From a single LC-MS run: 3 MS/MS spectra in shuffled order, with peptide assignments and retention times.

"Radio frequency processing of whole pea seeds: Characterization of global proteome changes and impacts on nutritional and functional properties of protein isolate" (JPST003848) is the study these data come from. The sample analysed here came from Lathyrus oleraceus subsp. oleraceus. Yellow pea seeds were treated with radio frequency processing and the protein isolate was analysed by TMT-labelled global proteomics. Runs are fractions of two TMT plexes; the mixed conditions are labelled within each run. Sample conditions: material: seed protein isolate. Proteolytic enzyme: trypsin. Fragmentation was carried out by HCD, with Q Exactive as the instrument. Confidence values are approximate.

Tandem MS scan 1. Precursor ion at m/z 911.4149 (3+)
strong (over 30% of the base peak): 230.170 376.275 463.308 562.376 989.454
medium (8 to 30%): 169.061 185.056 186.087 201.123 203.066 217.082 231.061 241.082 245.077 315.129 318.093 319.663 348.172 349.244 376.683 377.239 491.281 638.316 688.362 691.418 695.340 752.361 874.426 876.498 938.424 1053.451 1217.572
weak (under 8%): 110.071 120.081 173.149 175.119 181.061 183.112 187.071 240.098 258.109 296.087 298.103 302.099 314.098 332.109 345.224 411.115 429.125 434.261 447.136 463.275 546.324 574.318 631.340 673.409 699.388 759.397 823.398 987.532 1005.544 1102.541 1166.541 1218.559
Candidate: (tmt)-FGGM(ox)GGADDIDESDDEGQEVSK(tmt)
Probability: 99%
Fragment assignments:
- 120.081: imm F
- 185.056: int(SD-H2O)
- 186.087: int(GQ)
- 187.071: int(AD)
- 203.066: int(SD)
- 217.082: int(ES)
- 230.170: cleaved tag
- 231.061: int(DD)
- 240.098: int(QE-H2O)
- 245.077: int(DE)
- 258.109: int(QE)
- 302.099: int(ADD)
- 314.098: int(DES-H2O)
- 315.129: int(EGQ)
- 318.093: int(SDD)
- 332.109: int(DES)
- 349.244: a1
- 376.275: y1
- 377.239: b1
- 434.261: b2
- 447.136: int(DESD)
- 463.308: y2
- 491.281: b3
- 562.376: y3
- 574.318: b4-CH4SO
- 631.340: b5-CH4SO
- 638.316: b4
- 673.409: y4-H2O
- 688.362: b6-CH4SO
- 691.418: y4
- 695.340: b5
- 752.361: b6
- 759.397: b7-CH4SO
- 823.398: b7
- 874.426: b8-CH4SO
- 876.498: y6
- 938.424: b8
- 987.532: y7-H2O
- 989.454: b9-CH4SO
- 1005.544: y7
- 1053.451: b9
- 1102.541: b10-CH4SO
- 1166.541: b10
- 1217.572: b11-CH4SO
- 1218.559: y9-NH3
RT: 49.5 min

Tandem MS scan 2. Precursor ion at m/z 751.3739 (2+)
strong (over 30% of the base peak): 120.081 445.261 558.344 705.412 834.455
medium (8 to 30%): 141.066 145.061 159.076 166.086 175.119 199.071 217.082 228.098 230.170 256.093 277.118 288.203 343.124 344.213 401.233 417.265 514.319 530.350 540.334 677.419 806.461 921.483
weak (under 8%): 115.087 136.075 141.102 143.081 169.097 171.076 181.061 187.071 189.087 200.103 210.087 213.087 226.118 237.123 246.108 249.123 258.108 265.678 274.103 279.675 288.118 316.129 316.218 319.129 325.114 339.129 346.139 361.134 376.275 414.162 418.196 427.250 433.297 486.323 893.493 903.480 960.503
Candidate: (tmt)-NTIFESGTDAAF
Probability: 99%
Fragment assignments:
- 115.087: int(AA-CO)
- 120.081: imm F
- 141.066: int(GT-H2O)
- 143.081: int(AA)
- 145.061: int(SG)
- 159.076: int(GT)
- 166.086: y1
- 187.071: int(DA)
- 189.087: int(ES-CO)
- 199.071: int(ES-H2O)
- 217.082: int(ES)
- 228.098: int(SGT-H2O)
- 230.170: cleaved tag
- 237.123: y2
- 246.108: int(SGT)
- 249.123: int(FE-CO)
- 256.093: int(ESG-H2O)
- 258.108: int(DAA)
- 274.103: int(ESG)
- 277.118: int(FE)
- 288.118: int(TDA)
- 316.218: a1
- 344.213: b1
- 361.134: int(SGTD)
- 417.265: a2
- 427.250: b2-H2O
- 445.261: b2
- 530.350: a3
- 540.334: b3-H2O
- 558.344: b3
- 677.419: a4
- 705.412: b4
- 806.461: a5
- 834.455: b5
- 893.493: a6
- 903.480: b6-H2O
- 921.483: b6
- 960.503: b7-H2O
RT: 68.5 min

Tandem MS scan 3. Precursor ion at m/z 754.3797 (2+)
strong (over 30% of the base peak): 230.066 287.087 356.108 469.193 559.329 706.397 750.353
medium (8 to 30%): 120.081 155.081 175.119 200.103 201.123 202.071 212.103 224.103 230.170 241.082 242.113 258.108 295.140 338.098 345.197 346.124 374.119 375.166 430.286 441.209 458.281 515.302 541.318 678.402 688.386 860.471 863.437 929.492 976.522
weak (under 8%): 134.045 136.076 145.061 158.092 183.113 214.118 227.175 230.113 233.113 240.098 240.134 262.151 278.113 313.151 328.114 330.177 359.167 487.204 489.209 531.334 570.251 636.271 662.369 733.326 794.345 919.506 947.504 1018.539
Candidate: (tmt)-DLTFPGSAQEVD
Probability: 99%
Fragment assignments:
- 120.081: imm F
- 134.045: y1
- 224.103: int(PGS-H2O)
- 230.170: cleaved tag
- 233.113: y2
- 242.113: int(PGS)
- 313.151: int(PGSA)
- 345.197: b1
- 430.286: a2
- 441.209: int(PGSAQ)
- 458.281: b2
- 531.334: a3
- 541.318: b3-H2O
- 559.329: b3
- 570.251: int(PGSAQE)
- 678.402: a4
- 688.386: b4-H2O
- 706.397: b4
- 860.471: b6
- 919.506: a7
- 929.492: b7-H2O
- 947.504: b7
- 1018.539: b8
RT: 63.9 min